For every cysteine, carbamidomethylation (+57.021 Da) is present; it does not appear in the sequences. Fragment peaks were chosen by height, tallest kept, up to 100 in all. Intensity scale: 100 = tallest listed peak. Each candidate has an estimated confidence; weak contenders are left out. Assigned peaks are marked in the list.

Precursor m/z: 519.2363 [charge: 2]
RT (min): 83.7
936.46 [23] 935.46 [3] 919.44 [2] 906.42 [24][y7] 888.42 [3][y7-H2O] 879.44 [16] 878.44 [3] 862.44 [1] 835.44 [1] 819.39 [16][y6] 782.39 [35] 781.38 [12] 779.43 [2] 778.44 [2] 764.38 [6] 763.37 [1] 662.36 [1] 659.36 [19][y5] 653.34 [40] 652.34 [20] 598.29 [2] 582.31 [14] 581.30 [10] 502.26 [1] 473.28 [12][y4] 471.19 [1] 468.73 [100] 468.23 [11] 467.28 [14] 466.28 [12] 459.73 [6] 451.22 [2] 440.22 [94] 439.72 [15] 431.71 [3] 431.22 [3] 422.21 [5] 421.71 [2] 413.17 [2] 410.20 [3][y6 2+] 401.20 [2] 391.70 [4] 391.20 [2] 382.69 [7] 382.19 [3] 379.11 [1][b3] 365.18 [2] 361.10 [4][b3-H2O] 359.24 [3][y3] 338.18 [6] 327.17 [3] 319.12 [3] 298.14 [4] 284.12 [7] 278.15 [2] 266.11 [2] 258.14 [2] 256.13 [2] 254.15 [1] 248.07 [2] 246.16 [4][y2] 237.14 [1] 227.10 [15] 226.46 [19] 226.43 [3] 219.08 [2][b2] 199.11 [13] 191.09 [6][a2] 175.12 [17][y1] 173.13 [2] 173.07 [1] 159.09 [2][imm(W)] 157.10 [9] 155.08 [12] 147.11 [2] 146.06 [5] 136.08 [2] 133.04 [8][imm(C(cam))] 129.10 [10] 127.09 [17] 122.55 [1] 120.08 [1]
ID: MSCWNLAR (confidence 99%)
Modified residues: only the fixed ones | Theoretical neutral mass: 1036.4583 Da | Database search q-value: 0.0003 | Protein match: Calpain-6 (CAPN6, Q9Y6Q1) | Measured neutral mass: 1036.458 Da | Stretches of unproven order: none
Another precursor seems to contribute: VGPEADKYR/2 at m/z 517.77, with b2 at 157.10; b3 at 254.15; y2 at 338.18; y3 at 466.28; y4 at 581.30; y5 at 652.34; y6 at 781.38; y7 at 878.44; y8 at 935.46

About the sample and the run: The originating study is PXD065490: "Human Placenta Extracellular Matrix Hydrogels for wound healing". Sample: Homo sapiens. The study develops injectable hydrogels from decellularized human placental extracellular matrix, with and without tannic acid crosslinking, for wound healing. Proteomics was used to characterise the protein content of the decellularized placental matrix; the runs form no compared groups. Conditions of this sample: material: decellularized placental extracellular matrix. Proteolysis was carried out with trypsin. For these measurements the instrument was Orbitrap Exploris 480.